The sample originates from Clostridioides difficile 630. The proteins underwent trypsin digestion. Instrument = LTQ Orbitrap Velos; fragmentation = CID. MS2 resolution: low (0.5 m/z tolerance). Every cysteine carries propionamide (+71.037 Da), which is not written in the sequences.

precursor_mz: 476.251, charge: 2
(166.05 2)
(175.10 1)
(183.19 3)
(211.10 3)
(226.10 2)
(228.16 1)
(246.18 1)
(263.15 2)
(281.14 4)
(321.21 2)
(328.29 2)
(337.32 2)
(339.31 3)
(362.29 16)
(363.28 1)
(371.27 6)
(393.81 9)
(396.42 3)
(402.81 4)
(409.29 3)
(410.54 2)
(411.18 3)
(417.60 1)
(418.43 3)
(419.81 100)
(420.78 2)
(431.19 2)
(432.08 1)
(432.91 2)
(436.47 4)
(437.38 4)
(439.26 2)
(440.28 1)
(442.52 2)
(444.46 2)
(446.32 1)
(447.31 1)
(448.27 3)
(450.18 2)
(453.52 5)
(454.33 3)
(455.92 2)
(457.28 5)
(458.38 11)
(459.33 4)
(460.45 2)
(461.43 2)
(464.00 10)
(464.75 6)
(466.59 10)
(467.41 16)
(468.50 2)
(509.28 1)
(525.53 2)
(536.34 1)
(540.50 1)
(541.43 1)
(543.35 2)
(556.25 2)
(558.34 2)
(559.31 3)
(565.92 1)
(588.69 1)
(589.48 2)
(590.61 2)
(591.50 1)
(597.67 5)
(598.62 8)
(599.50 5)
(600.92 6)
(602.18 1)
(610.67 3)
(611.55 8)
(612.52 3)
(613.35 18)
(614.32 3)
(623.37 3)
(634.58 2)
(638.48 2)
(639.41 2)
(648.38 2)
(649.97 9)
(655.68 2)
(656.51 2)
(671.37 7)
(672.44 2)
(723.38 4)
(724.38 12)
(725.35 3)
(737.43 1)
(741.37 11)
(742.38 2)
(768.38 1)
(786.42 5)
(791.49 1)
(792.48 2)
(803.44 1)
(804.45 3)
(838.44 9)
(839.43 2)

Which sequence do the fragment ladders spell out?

The precursor ion at m/z 476.251 carries charge 2+, so its neutral mass is 950.487 Da.

y series from the C-terminal end, starting value H2O + H+ (19.018):
y2 281.14: +262.12 = tentatively D + F, or D + M(+15.99), or M + M, or V + Y, order unknown
y3 409.29: +128.15 = K/Q
y4 556.25: +146.96 = F
y5 613.35: +57.10 = G
y6 741.37: +128.02 = K/Q
y7 838.44: +97.07 = P
Last y -> MH+ (whole peptide): 113.05 = L/I

The b series is read from the N-terminus and starts from a proton (1.007):
b2 211.10: +210.09 = tentatively L/I + P, order unknown
b3 339.31: +128.21 = K/Q
b(n) 671.37: +332.06 = an unresolved gap
b(n) 786.42: +115.05 = D
Mass difference, last b ion to MH+ minus H2O: 147.06 = F

The peptide LPQGFKDF is the match, with a theoretical mass of 950.486 Da. Telling L from I or K from Q takes more than these masses.

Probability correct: 99%
Fragment assignments: a2 = 183.19 | b2 = 211.10 | y2 = 281.14 | b3 = 339.31 | y6-H2O++ = 362.29 | b7++ = 393.81 | y3 = 409.29 | y7++ = 419.81 | prec-H2O++ = 467.41 | y4 = 556.25 | y5 = 613.35 | y5 iso1 = 614.32 | b6 = 671.37 | b6 iso1 = 672.44 | y6-H2O = 723.38 | y6-NH3 = 724.38 | y6-NH3 iso1 = 725.35 | y6 = 741.37 | y6 iso1 = 742.38 | b7 = 786.42 | y7 = 838.44 | y7 iso1 = 839.43